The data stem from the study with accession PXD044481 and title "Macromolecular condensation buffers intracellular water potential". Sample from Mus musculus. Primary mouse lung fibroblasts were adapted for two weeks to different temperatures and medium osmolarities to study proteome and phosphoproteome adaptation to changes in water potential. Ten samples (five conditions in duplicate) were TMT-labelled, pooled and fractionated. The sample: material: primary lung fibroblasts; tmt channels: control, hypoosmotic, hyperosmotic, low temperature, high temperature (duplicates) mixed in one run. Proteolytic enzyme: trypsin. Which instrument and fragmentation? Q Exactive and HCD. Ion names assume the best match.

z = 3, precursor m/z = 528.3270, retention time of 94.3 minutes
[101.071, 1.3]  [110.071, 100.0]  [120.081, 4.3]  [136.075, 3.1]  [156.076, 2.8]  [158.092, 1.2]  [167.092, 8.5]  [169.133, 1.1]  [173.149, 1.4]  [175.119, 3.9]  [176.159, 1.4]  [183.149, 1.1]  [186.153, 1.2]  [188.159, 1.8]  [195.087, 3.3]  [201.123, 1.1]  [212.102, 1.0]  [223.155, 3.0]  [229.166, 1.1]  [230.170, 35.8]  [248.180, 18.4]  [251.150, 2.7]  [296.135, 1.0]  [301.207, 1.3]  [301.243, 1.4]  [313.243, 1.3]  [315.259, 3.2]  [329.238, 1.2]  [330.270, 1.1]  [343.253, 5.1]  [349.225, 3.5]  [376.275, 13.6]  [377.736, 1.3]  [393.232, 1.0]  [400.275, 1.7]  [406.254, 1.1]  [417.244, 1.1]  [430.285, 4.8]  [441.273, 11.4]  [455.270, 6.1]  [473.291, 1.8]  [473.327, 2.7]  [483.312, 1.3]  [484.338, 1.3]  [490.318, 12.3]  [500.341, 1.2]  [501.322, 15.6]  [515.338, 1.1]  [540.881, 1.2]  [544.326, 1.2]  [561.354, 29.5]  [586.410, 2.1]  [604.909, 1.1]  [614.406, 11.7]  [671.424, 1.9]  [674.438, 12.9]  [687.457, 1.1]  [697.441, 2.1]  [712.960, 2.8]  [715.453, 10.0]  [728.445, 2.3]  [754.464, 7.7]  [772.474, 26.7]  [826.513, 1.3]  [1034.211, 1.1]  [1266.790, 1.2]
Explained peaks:
  376.28 y1
  490.32 y2
  561.35 y3
  674.44 y4
  406.25 y5^2
  343.25 b1
  430.29 b2
  501.32 b3
  614.41 b4
  715.45 b5
  772.47 b6
  455.27 b7^2
  473.29 y2-NH3
  544.33 y3-NH3
  483.31 b3-H2O
  697.44 b5-H2O
  754.46 b6-H2O
  315.26 a1
  473.33 a3
  586.41 a4
  687.46 a5
  167.09 internal GH-CO
  195.09 internal GH
  223.16 internal HL-CO
  251.15 internal HL
  296.14 internal TGH
  110.07 immonium H
  230.17 tag ion
Interpretation: [TMT6plex]-ISALTGHLANK[TMT6plex]
How sure: 99%
Mods: a TMT 6/10/11-plex tag on the N-terminus and a TMT 6/10/11-plex tag on K11
Calculated monoisotopic mass: 1581.9608 Da
Share of listed intensity explained: 79%
Cleavages seen: 10 of 10
Observed mass: 1581.959 Da